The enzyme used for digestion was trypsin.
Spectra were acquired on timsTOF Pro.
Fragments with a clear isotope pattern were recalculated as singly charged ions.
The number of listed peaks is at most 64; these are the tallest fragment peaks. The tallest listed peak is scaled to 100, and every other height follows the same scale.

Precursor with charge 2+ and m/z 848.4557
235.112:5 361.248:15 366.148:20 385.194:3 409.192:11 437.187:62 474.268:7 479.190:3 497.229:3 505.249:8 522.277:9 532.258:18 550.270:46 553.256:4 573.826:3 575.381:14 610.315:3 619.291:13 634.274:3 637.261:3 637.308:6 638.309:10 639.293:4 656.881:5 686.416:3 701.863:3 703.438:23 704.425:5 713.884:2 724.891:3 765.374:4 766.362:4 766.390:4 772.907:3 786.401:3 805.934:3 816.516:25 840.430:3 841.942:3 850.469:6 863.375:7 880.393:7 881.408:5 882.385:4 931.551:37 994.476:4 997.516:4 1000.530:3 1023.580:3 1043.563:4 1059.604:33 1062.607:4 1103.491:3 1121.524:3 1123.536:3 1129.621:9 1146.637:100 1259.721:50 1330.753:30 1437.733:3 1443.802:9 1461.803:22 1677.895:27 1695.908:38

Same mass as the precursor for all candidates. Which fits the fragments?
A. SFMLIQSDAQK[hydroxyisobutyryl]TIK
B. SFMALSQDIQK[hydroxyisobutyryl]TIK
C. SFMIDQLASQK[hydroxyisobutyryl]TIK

B
Matching the b and y ions to the spectrum gives 8 for A, 19 for B and 8 for C.

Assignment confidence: very likely
Fragment annotation: 1146.637 [y9] | 437.187 [b4] | 1259.721 [y10] | 550.270 [b5] | 1695.908 [p] | 931.551 [y7] | 1059.604 [y8] | 1330.753 [y11] | 816.516 [y6] | 703.438 [y5] | 1461.803 [y12] | 366.148 [b3] | 532.258 [b5-H2O] | 361.248 [y3] | 575.381 [y4] | 619.291 [b6-H2O] | 409.192 [a4] | 1129.621 [y9-NH3] | 522.277 [a5] | 1443.802 [y12-H2O] | 880.393 [b8] | 863.375 [b8-NH3] | 637.308 [b6] | 656.881 [y11-H2O 2+] | 235.112 [b2] | 765.374 [b7] | 766.390 [b13-H2O 2+] | 686.416 [y5-NH3] | 573.826 [y9 2+] | 1121.524 [b10]